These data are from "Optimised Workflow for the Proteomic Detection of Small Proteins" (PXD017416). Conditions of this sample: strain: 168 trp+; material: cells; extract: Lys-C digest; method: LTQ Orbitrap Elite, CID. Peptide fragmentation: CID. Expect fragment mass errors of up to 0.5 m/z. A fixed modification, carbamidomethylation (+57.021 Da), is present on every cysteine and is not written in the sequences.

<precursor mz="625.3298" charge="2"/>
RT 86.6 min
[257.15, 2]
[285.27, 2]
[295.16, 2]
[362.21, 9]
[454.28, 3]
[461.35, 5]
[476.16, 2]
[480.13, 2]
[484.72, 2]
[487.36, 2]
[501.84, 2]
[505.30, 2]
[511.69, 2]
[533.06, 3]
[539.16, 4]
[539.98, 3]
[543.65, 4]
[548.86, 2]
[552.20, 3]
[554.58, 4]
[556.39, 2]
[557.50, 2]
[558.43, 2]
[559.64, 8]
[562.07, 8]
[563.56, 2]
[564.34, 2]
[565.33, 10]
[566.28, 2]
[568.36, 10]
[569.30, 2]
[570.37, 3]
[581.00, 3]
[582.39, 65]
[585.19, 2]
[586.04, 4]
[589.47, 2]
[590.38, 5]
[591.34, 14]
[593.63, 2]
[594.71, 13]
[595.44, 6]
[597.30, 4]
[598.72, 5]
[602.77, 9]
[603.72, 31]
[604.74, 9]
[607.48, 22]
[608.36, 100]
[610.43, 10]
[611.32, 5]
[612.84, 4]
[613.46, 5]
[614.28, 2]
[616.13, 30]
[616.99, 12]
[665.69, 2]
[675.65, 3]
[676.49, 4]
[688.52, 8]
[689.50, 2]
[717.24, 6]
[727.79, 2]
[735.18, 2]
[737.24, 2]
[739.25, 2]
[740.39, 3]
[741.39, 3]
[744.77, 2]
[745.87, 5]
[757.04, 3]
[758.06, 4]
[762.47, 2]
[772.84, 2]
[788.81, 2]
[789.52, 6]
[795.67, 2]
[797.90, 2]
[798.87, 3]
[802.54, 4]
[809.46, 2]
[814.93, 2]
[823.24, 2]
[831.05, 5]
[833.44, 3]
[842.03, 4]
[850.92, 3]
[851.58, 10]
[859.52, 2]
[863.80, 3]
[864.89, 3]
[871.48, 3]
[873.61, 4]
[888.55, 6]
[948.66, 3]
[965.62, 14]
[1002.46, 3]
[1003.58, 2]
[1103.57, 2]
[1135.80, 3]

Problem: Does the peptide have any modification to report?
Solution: Yes. To be listed: carbamylation on the N-terminus.

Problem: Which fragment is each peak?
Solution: 362.21 y4; 461.35 y5 +V; 688.52 y7 +NI; 851.58 y8 +Y; 965.62 y9 +N; 1135.80 y11 +GL; 568.36 y11(2+); 285.27 b3 +[+43.0058]-AGL; 676.49 b6 +NYN; 789.52 b7 +I; 888.55 b8 +V; 871.48 b8-NH3; 616.13 prec-H2O(2+); 689.50 y7 isotope

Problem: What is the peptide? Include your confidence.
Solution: [+43.0058]-AGLNYNIVGGTK
Assignment confidence: 90%

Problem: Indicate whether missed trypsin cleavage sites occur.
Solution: No, none.

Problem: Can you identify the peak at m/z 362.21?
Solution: m/z 362.21 is labelled y4, which refers to the last 4 residues (GGTK), charge 1+.

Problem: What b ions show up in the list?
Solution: b3, b6, b7 and b8.